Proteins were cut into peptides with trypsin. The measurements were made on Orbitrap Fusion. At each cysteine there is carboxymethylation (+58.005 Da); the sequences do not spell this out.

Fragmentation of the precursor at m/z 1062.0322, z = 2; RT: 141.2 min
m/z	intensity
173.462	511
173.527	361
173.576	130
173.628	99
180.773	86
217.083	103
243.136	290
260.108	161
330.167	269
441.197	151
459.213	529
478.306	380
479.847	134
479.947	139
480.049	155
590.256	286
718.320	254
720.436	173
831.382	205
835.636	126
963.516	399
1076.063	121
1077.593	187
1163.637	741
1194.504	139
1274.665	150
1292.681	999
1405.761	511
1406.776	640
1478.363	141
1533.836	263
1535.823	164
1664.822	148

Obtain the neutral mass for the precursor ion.
The m/z less the proton mass (1.00728), all multiplied by 2, is 2122.050 Da.

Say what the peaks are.
478.31 y4, 720.44 y6, 963.52 y8, 1163.64 y10, 1292.68 y11, 1405.76 y12, 1533.84 y13, 217.08 b2, 330.17 b3, 459.21 b4, 590.26 b5, 718.32 b6, 831.38 b7, 1274.67 y11-H2O, 441.20 b4-H2O, 243.14 internal LE, 260.11 internal MQ, 1406.78 y12 M+1

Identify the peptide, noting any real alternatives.
TDLEMQIESLNEELAFLK (confidence 99%)

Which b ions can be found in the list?
b2, b3, b4, b5, b6 and b7.

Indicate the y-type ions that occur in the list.
y4, y6, y8, y10, y11, y12 and y13.